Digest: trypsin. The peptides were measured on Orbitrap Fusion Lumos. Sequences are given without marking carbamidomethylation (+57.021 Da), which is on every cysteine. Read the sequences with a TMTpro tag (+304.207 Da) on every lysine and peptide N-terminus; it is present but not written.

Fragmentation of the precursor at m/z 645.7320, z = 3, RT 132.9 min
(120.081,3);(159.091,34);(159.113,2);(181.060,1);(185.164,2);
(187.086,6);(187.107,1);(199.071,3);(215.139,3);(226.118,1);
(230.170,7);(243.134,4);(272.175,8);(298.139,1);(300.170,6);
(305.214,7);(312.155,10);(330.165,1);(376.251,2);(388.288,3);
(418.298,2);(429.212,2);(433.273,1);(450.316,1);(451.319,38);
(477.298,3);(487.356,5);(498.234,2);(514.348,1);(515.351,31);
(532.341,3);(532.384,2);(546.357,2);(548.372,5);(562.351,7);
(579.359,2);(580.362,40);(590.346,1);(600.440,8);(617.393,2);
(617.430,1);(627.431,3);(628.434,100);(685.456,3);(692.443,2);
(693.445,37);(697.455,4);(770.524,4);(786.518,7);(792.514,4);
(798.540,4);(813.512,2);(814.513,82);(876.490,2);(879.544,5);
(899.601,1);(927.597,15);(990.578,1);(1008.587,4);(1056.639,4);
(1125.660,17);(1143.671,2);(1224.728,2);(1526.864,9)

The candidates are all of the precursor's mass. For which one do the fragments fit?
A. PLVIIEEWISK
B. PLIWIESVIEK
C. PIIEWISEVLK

Answer: B
For the b and y ions, the match counts are 2 for A, 12 for B and 7 for C.

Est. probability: 99%
Peak annotations:
| m/z | ion |
|---|---|
| 159.091 | imm(W) |
| 159.113 | internal SV-CO |
| 187.107 | internal SV |
| 215.139 | internal IE-CO |
| 243.134 | internal IE |
| 272.175 | internal IW-CO |
| 300.170 | internal IW |
| 305.214 | cleaved tag |
| 312.155 | internal IES-H2O |
| 330.165 | internal IES |
| 429.212 | internal WIE |
| 451.319 | y1 |
| 487.356 | a2 |
| 515.351 | b2 |
| 562.351 | y2-H2O |
| 580.362 | y2 |
| 600.440 | a3 |
| 628.434 | b3 |
| 693.445 | y3 |
| 786.518 | a4 |
| 792.514 | y4 |
| 814.513 | b4 |
| 879.544 | y5 |
| 899.601 | a5 |
| 927.597 | b5 |
| 990.578 | y6-H2O |
| 1008.587 | y6 |
| 1056.639 | b6 |
| 1125.660 | b7-H2O |
| 1143.671 | b7 |
| 1224.728 | b8-H2O |